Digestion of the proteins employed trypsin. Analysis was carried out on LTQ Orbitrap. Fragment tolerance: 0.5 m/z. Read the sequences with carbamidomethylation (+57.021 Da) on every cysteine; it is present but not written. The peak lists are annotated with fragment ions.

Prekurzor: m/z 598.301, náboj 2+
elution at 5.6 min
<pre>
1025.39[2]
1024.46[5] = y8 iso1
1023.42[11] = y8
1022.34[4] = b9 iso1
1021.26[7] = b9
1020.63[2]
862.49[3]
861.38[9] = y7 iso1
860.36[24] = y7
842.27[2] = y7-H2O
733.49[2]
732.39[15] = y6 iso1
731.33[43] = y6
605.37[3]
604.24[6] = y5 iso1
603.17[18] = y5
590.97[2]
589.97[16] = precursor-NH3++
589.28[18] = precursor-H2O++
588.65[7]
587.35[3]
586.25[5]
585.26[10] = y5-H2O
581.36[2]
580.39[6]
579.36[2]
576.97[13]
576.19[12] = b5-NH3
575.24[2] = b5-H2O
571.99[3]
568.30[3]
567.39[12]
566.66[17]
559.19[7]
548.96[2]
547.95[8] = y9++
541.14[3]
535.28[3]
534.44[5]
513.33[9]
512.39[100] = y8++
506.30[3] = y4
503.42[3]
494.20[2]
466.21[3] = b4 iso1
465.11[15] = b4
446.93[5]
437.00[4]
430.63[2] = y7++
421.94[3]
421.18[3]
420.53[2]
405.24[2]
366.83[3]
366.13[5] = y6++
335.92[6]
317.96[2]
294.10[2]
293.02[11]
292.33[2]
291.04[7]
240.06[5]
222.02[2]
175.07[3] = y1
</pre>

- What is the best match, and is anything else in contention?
  TAYEKPTTER - 99%

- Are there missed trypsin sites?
  There are none.

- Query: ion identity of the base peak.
  m/z 512.39 is identified as y8++, representing the last 8 residues (YEKPTTER), charge 2+.

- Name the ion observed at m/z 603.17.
  The ion observed at m/z 603.17 is y5. It represents the last 5 residues (PTTER), charge 1+.

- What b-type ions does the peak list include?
  b4 and b9.